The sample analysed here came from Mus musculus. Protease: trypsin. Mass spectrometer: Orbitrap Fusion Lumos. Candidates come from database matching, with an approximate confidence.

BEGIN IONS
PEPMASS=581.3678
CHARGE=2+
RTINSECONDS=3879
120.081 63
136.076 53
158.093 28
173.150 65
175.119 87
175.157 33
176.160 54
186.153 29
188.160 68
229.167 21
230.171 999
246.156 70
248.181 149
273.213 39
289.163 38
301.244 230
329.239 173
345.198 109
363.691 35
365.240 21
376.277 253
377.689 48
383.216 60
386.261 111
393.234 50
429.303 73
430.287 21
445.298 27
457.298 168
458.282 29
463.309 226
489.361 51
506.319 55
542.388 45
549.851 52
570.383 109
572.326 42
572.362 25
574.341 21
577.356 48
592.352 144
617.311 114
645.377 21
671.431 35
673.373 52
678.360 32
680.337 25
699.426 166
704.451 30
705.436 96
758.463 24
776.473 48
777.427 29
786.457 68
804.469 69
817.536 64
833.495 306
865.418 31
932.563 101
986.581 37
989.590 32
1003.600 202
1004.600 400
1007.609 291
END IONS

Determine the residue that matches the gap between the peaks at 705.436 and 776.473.
It works out to 71.037, which fits alanine (A) (residue mass 71.037).

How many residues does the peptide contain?
Peptide length = 7 residues.

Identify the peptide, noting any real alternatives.
#1 [TMT6plex]-VGALESK[TMT6plex] - 0.99

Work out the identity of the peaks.
376.277 y1, 463.309 y2, 592.352 y3, 705.436 y4, 776.473 y5, 833.495 y6, 329.239 b1, 386.261 b2, 457.298 b3, 570.383 b4, 699.426 b5, 786.457 b6, 445.298 y2-H2O, 574.341 y3-H2O, 758.463 y5-H2O, 301.244 a1, 429.303 a3, 542.388 a4, 671.431 a5, 572.362 p-H2O²⁺, 230.171 tag ion

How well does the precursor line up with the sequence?
Computed m/z 581.3658, giving +3.4 ppm error.